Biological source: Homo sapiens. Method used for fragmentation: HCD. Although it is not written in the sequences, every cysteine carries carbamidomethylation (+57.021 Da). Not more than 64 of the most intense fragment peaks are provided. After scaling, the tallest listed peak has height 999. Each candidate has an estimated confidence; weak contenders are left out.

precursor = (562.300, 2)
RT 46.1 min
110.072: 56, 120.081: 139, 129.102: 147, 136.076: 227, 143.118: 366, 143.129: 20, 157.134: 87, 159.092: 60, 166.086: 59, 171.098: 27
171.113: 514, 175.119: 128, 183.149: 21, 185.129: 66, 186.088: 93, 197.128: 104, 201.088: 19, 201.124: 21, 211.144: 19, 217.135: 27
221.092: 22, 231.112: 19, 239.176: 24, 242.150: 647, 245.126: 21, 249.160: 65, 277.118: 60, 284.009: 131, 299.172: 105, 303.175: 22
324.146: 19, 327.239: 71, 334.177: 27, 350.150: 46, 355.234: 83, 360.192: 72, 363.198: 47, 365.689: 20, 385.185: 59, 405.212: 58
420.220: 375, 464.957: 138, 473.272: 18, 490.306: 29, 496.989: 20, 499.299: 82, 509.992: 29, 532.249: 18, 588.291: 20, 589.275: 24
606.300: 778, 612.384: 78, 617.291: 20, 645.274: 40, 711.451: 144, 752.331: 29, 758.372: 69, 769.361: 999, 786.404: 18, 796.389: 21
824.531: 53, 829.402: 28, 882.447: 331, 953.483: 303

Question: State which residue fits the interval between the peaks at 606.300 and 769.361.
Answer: The distance between the peaks is 163.061, which fits the residue mass of tyrosine (Y), 163.063.

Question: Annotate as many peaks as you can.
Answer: 175.119 is y1 | 363.198 is y3 | 420.220 is y4 | 606.300 is y5 | 769.361 is y6 | 385.185 is y6++ | 882.447 is y7 | 953.483 is y8 | 171.113 is b2 | 242.150 is b3 | 355.234 is b4 | 245.126 is y2-NH3 | 588.291 is y5-H2O | 589.275 is y5-NH3 | 752.331 is y6-NH3 | 143.118 is a2 | 327.239 is a4 | 157.134 is internal LA-CO | 185.129 is internal LA | 350.150 is internal YW | 136.076 is Imm-Y | 159.092 is Imm-W

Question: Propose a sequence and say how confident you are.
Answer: GLALYWGTSR
Match probability: 99%
Not ruled out: none found

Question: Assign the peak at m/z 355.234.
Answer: The peak at m/z 355.234 is b4: the first 4 residues (GLAL), charge 1+.